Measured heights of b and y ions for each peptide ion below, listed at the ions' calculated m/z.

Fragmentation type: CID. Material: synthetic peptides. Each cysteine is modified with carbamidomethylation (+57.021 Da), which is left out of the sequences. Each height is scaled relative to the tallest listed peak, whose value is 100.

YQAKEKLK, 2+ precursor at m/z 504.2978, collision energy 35
<pre>
147.113 <4> y1
260.197 <6> y2
292.129 <50> b2
310.656 <1> b5^2+
358.737 <2> y6^2+
363.166 <12> b3
374.703 <1> b6^2+
388.292 <12> y3
422.766 <13> y7^2+
431.245 <5> b7^2+
491.261 <7> b4
517.334 <11> y4
620.304 <14> b5
645.429 <18> y5
716.466 <100> y6
748.399 <15> b6
844.525 <9> y7
861.483 <31> b7
</pre>

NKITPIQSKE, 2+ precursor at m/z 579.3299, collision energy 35
<pre>
243.145 <28> b2
276.155 <5> y2
356.229 <47> b3
363.187 <10> y3
401.719 <2> y7^2+
441.756 <1> b8^2+
457.277 <55> b4
458.261 <10> y8^2+
491.246 <8> y4
505.803 <7> b9^2+
522.308 <13> y9^2+
554.330 <30> b5
604.330 <2> y5
667.414 <7> b6
701.383 <66> y6
795.472 <14> b7
802.430 <100> y7
882.504 <9> b8
915.515 <74> y8
1010.599 <5> b9
</pre>

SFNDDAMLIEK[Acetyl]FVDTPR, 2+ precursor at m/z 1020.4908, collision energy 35
<pre>
373.219 <34> y3
464.178 <2> b4
488.246 <40> y4
579.205 <4> b5
587.315 <34> y5
630.353 <1> y10^2+
650.242 <5> b6
653.803 <4> b11^2+
695.874 <1> y11^2+
731.392 <2> y12^2+
734.383 <58> y6
781.282 <10> b7
834.385 <2> b14^2+
846.419 <1> y14^2+
884.909 <5> b15^2+
894.366 <24> b8
903.441 <4> y15^2+
904.489 <41> y7
933.435 <1> b16^2+
976.975 <3> y16^2+
1007.450 <30> b9
1033.531 <100> y8
1136.493 <11> b10
1146.615 <57> y9
1259.699 <42> y10
1306.598 <23> b11
1390.740 <18> y11
1453.667 <18> b12
1461.777 <8> y12
1552.735 <25> b13
1576.804 <4> y13
1667.762 <32> b14
1691.831 <1> y14
1768.810 <18> b15
</pre>

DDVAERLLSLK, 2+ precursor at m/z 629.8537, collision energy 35
<pre>
231.061 <2> b2
260.197 <5> y2
330.130 <4> b3
347.229 <14> y3
365.253 <1> y6^2+
401.167 <2> b4
429.774 <1> y7^2+
456.743 <2> b8^2+
460.313 <5> y4
465.293 <8> y8^2+
500.259 <2> b9^2+
514.827 <100> y9^2+
530.209 <2> b5
572.340 <53> y10^2+
573.397 <6> y5
686.310 <5> b6
729.498 <11> y6
799.394 <7> b7
858.541 <8> y7
912.479 <30> b8
929.578 <14> y8
999.511 <17> b9
1028.646 <1> y9
1112.595 <25> b10
</pre>

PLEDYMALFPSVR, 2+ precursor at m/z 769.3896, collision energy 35
<pre>
340.187 <9> b3
361.219 <3> y3
455.214 <22> b4
458.272 <88> y4
460.755 <2> y8^2+
542.286 <2> y9^2+
599.800 <1> y10^2+
605.341 <100> y5
618.277 <16> b5
718.425 <47> y6
720.863 <4> y12^2+
749.317 <18> b6
789.462 <54> y7
820.355 <26> b7
920.502 <42> y8
933.439 <50> b8
1080.507 <42> b9
1083.566 <23> y9
1177.560 <2> b10
1198.593 <15> y10
1327.635 <21> y11
1363.660 <3> b12
1440.719 <2> y12
</pre>

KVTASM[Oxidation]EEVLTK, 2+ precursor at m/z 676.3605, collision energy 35
<pre>
228.171 <6> b2
248.160 <15> y2
329.218 <6> b3
361.245 <12> y3
400.255 <6> b4
460.313 <18> y4
487.287 <6> b5
562.779 <6> y10^2+
589.356 <12> y5
603.308 <12> b11^2+
612.313 <15> y11^2+
634.323 <3> b6
718.398 <9> y6
763.365 <6> b7
865.434 <9> y7
892.408 <21> b8
952.466 <33> y8
991.477 <24> b9
1023.503 <30> y9
1104.561 <33> b10
1124.550 <100> y10
1205.608 <24> b11
1223.619 <42> y11
</pre>